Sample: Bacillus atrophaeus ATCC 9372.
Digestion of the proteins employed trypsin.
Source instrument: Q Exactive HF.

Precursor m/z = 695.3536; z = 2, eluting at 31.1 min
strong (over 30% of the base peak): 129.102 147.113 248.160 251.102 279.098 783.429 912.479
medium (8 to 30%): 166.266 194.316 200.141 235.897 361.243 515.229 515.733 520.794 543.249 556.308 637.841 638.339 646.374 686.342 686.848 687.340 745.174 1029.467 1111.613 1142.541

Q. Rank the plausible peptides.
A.
- DYAKEHGVEITK (0.99)

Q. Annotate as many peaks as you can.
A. 129.102 [y1-H2O], 147.113 [y1], 200.141 [int AK], 248.160 [y2], 251.102 [a2], 279.098 [b2], 361.243 [y3], 515.229 [b9^2], 515.733 [b9^2 iso1], 520.794 [y9^2], 556.308 [y10^2], 637.841 [y11^2], 646.374 [y6], 686.342 [parent-H2O^2], 686.848 [parent-NH3^2], 783.429 [y7], 912.479 [y8], 1029.467 [b9], 1111.613 [y10], 1142.541 [b10]

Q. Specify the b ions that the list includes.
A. b2, b9 and b10.

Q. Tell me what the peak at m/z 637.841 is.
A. m/z: 637.841 | Ion: y11^2 | Description: the last 11 residues (YAKEHGVEITK), charge 2+

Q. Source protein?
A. Lysine--tRNA ligase (lysS, A0ABN3ZEX4), residues 348 to 359.